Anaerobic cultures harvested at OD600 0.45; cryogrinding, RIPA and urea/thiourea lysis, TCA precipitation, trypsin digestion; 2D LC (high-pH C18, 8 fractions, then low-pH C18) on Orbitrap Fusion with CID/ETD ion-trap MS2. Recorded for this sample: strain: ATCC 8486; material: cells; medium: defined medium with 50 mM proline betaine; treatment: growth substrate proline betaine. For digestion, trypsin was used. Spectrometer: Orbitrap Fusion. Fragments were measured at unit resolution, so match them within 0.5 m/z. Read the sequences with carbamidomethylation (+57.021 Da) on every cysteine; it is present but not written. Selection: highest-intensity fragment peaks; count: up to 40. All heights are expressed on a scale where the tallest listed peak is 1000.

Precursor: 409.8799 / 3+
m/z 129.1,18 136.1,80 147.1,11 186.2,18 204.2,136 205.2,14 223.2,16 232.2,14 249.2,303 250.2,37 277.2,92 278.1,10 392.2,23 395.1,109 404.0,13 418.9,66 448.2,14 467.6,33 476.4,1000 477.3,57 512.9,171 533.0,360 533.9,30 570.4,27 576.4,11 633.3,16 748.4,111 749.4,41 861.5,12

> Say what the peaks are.
136.1 is immonium Y | 204.2 is y2 | 249.2 is a2 | 277.2 is b2 | 392.2 is b3 | 418.9 is y7++ | 476.4 is y8++ | 512.9 is b8++ | 533.0 is y9++ | 576.4 is y5

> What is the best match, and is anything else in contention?
1. YIDFLKEDGK - very strong

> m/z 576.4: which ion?
The ion y5 gives the peak at m/z 576.4; it corresponds to the last 5 residues (KEDGK), charge 1+.

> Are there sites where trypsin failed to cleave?
The chain stayed uncut after K6, which makes 1.

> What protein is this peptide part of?
Indolepyruvate oxidoreductase subunit beta (B2M23_17050, A0AAC9W4G2), residues 83 to 92; number of other genes with the same peptide: 1.

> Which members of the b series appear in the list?
b2, b3 and b8.